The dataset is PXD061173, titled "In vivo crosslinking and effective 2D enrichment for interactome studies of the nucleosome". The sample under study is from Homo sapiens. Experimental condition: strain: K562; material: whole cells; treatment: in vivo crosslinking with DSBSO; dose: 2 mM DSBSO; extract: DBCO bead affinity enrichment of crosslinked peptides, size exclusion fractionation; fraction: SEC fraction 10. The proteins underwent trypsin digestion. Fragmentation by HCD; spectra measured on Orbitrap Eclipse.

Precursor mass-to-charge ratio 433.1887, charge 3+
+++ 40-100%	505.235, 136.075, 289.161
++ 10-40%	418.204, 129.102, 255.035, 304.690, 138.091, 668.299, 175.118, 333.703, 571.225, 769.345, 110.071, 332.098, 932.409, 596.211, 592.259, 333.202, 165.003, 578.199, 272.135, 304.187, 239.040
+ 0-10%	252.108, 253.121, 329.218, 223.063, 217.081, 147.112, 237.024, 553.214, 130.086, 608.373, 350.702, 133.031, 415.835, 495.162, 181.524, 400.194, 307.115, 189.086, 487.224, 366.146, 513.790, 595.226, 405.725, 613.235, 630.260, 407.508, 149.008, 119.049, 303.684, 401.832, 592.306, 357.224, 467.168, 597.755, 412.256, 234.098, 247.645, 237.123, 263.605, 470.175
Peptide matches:
- NGGHYTYSENR | very strong, 99%
Modified residues: none
Molecular formula: C54H76N18O20
Calculated monoisotopic mass: 1296.5483 Da
Share of listed intensity explained: 53%
Backbone bonds with an ion: 8 of 10
Taxon: Homo sapiens
Neutral mass: 1296.544 Da
Specificity: one end was not made by the enzyme
Residues the ladder does not order: G2-H4
Peak assignments:
Imm-H 110.07
Imm-Y 136.08
y1 175.12
SE-CO internal 189.09
SE internal 217.08
GGH internal 252.11
y4^2 253.12
y2-NH3 272.14
y2 289.16
y3-H2O 400.19
y3 418.20
y4-H2O 487.22
y4 505.24
b10-H2O^2 553.21
y10^2 592.26
b6-NH3 613.24
b6 630.26
y5 668.30
y6 769.35
y7 932.41